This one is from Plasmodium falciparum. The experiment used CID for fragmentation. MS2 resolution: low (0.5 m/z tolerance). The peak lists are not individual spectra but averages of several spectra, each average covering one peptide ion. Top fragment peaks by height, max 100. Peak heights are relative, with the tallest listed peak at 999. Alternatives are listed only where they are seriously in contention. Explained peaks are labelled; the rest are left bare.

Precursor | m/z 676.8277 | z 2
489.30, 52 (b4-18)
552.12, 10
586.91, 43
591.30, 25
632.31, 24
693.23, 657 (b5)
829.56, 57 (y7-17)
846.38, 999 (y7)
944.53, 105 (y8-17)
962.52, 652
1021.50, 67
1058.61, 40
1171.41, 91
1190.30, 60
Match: DYLDWVNNSVK (weak, 60%); none of these (weak, 40%)